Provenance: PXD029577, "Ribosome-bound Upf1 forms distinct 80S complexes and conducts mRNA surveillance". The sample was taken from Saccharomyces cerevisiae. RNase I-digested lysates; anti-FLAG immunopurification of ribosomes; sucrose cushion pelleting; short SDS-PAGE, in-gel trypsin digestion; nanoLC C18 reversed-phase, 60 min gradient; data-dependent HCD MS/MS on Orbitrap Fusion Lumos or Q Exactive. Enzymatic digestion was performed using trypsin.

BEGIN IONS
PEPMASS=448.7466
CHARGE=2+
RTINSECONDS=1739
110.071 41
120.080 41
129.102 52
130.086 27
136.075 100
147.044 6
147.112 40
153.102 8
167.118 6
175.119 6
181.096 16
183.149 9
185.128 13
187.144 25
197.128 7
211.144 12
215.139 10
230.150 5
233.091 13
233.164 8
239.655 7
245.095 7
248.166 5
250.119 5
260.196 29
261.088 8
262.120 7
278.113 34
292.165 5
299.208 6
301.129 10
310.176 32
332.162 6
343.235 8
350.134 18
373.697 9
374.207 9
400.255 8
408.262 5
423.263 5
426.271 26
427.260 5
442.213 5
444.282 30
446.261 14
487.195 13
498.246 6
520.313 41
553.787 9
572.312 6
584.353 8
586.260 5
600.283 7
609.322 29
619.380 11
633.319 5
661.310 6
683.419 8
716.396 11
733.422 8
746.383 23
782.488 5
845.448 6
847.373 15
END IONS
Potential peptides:
1. YNVPIYK (0.99)
PTMs: none
Elemental formula: C44H65N9O11
Monoisotopic mass: 895.4804 Da
Intensity explained: 40%
Backbone bonds with an ion: 6 of 6
Taxon: Saccharomyces cerevisiae
Measured neutral mass: 895.479 Da
Order taken from the database: none
Peak identities:
  147.112 y1
  310.176 y2
  423.263 y3
  520.313 y4
  619.380 y5
  733.422 y6
  278.113 b2
  129.102 y1-H2O
  130.086 y1-NH3
  292.165 y2-H2O
  716.396 y6-NH3
  261.088 b2-NH3
  250.119 a2
  374.207 int(PIY)
  136.075 Imm-Y